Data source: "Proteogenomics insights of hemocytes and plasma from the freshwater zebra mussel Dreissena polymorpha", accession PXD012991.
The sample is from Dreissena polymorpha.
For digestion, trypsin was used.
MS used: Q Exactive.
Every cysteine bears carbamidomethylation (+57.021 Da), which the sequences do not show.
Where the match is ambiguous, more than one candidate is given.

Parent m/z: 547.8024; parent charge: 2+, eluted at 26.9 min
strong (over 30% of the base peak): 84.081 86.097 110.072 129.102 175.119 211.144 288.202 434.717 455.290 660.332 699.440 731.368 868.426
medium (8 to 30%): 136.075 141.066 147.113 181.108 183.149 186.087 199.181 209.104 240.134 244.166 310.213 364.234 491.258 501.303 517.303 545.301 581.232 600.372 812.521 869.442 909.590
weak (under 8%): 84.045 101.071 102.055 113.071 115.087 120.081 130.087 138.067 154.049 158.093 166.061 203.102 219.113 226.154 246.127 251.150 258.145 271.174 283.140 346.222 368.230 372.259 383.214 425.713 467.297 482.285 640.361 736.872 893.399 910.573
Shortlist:
1. LLHADQEIR - 0.99
Elemental formula: C47H79N15O15
Matched intensity: 56%
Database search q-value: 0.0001
Matched peaks: imm E-H2O at 84.045 | imm L/I at 86.097 | imm Q at 101.071 | imm E at 102.055 | imm H at 110.072 | y1-NH3 at 158.093 | y1 at 175.119 | internal HA-CO at 181.108 | a2 at 199.181 | internal HA at 209.104 | internal LH at 251.150 | y2-NH3 at 271.174 | y2 at 288.202 | b3-H2O at 346.222 | b3 at 364.234 | y7-H2O++ at 425.713 | y7++ at 434.717 | y8++ at 491.258 | y4 at 545.301 | y5 at 660.332 | y6 at 731.368 | y7 at 868.426